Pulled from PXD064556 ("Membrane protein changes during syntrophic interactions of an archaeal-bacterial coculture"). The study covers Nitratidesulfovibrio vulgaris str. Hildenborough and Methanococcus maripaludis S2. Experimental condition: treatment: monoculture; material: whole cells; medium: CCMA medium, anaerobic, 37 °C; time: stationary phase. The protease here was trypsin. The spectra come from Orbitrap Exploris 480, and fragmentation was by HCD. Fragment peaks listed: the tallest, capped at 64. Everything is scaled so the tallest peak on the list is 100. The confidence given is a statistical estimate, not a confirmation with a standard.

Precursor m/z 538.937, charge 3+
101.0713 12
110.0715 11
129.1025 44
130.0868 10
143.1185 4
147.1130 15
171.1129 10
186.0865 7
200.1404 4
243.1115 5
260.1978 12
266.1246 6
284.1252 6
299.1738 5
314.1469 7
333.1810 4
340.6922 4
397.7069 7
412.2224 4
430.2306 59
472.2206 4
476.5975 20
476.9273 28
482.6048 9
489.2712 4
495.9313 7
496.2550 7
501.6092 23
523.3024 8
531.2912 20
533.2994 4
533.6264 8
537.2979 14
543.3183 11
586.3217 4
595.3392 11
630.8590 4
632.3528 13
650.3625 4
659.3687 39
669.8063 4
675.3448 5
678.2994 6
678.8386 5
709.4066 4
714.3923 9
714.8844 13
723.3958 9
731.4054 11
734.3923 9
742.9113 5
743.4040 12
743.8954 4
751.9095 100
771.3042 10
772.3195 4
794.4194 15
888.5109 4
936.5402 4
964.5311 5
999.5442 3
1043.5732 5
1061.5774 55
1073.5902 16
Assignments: 147.11: y1+, 260.20: y2+, 489.27: y4+, 731.41: y6+, 675.34: y11++, 266.12: b3+, 771.30: b7+, 678.30: b12++, 129.10: y1-H2O+, 130.09: y1-NH3+, 714.39: y6-NH3+, 101.07: a2+, 110.07: Imm-H
Putative peptide: AGHFDNEINKNDLK
How sure: high
Modified residues: none | Elemental formula: C69H107N21O24 | Explained intensity: 19% | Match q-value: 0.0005 | Source protein: S-inosyl-L-homocysteine hydrolase (ahcY, Q6LYR8) | Position in protein: 291-304 | Organism: Methanococcus maripaludis | Measured neutral mass: 1613.789 Da | Specificity: one end was not made by the enzyme | Residues whose order the peaks leave open: A1-H3, F4-E7, N9-K10, N11-D12